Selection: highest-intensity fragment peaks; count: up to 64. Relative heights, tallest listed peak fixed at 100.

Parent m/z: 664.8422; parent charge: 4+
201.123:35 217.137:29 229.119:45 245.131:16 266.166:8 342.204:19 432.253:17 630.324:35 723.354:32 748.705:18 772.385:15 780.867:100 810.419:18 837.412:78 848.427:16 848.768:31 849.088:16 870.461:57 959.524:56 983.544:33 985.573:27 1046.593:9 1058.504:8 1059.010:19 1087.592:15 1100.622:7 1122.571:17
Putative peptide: LDLAKAEEILDADHYGLEEVKER
Estimated probability: 99%
Modified residues: none
Elemental formula: C116H186N30O41
Theoretical neutral mass: 2655.3392 Da
Error: +0.2 ppm
Matched intensity: 82%
Bond coverage: 14 of 22
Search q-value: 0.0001
Taxon: Pseudomonas putida
Interpreted peaks:
201.123,a(2)+
229.119,b(2)+
266.166,y(4)++
342.204,b(3)+
432.253,y(3)+
630.324,y(10)++
723.354,y(12)++
748.705,y(19)+++
772.385,y(20)+++
780.867,y(13)++
837.412,y(14)++
848.427,y(22)+++
848.768,y(22)+++ isotope
870.461,b(8)+
959.524,y(8)+
983.544,b(9)+
1058.504,y(18)++
1059.010,y(18)++ isotope
1122.571,y(9)+

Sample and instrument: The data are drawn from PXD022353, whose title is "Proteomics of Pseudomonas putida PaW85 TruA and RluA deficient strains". The biological source of the sample is Pseudomonas putida KT2440. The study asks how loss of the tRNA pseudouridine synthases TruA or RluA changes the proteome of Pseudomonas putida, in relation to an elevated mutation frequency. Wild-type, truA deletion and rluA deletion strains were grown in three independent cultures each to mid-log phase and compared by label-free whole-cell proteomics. Sample conditions: strain: PaW85 (KT2440 isogenic); material: whole cells; genotype: truA deletion; medium: M9 glucose + casamino acids; time: mid-log phase. Digest: trypsin. MS instrument: LTQ Orbitrap XL.